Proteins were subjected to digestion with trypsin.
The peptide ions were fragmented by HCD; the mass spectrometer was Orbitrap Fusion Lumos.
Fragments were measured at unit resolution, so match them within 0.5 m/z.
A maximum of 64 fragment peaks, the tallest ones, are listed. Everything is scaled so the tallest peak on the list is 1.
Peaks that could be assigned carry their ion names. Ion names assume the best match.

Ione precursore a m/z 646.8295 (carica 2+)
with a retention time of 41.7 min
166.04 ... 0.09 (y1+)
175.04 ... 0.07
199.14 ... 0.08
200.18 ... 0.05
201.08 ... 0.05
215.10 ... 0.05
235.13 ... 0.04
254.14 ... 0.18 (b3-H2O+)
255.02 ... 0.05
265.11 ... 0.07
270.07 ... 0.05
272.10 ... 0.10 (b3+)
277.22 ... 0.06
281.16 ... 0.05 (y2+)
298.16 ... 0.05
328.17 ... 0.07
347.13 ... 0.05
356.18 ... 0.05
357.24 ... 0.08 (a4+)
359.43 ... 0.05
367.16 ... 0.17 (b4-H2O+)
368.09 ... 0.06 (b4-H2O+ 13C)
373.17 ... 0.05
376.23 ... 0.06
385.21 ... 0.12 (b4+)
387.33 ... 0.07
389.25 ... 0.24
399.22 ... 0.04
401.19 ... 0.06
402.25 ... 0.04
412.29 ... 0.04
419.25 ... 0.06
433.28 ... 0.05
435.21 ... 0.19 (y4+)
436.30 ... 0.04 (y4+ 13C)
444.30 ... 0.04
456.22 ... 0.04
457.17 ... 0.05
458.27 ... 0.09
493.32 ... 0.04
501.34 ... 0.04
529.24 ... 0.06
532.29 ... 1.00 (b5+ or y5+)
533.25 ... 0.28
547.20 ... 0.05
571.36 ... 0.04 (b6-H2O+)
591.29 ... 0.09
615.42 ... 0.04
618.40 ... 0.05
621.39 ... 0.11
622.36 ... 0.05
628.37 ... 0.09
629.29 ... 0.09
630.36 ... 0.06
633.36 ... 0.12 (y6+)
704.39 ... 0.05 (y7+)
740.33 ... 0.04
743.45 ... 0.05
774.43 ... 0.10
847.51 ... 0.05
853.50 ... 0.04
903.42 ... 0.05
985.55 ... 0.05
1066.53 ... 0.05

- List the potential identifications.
  ASLIFGATPPGDF - 99%

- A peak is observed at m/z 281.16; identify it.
  The signal at m/z 281.16 corresponds to y2+, namely the last 2 residues (DF), charge 1+.